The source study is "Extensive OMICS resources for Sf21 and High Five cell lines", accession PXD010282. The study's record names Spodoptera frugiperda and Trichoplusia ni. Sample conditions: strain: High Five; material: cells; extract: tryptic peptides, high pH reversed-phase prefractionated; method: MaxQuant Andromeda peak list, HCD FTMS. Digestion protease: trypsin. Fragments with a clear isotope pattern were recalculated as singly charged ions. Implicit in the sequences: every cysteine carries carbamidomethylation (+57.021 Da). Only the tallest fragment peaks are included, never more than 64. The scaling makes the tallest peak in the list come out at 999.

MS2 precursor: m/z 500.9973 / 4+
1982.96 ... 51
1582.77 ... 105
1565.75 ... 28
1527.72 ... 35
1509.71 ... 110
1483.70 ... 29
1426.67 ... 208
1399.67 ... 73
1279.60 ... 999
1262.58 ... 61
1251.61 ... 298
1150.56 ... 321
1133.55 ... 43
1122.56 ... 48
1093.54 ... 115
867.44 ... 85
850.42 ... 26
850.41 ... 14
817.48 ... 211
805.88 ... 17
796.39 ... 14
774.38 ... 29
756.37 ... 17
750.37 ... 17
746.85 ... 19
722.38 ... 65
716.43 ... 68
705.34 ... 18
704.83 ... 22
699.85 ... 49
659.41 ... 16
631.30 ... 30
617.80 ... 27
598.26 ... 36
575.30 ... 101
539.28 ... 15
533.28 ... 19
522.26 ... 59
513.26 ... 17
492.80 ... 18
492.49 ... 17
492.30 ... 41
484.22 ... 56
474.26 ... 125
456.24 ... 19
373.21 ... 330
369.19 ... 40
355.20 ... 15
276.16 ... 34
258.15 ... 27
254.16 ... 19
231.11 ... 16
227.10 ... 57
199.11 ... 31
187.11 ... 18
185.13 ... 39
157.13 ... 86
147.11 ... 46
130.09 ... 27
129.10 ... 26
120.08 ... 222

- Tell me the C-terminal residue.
  Lysine (K).

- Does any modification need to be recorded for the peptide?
  The answer is no.

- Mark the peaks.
  147.11	y1 +K
276.16	y2 +E
373.21	y3 +P
187.11	y3²⁺
474.26	y4 +T
575.30	y5 +T
722.38	y6 +F
254.16	b2 +RP
369.19	b3 +D
484.22	b4 +D
598.26	b5 +N
867.44	b7 +LR
1093.54	b9 +PE
1150.56	b10 +G
1279.60	b11 +E
1426.67	b12 +F
1527.72	b13 +T
129.10	y1-H2O
130.09	y1-NH3
258.15	y2-H2O
355.20	y3-H2O
456.24	y4-H2O
705.34	y6-NH3
850.42	b7-NH3
1262.58	b11-NH3
631.30	b11-H2O²⁺
704.83	b12-H2O²⁺
1509.71	b13-H2O
805.88	b14-H2O²⁺
1122.56	a10
1251.61	a11
199.11	internal TP
227.10	internal PE
120.08	F immonium

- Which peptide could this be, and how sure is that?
  RPDDNLRPEGEFTTPEK 0.99

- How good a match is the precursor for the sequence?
  Theory gives m/z 500.9973; the error is then +0.1 ppm.

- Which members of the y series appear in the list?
  y1, y2, y3, y4, y5 and y6.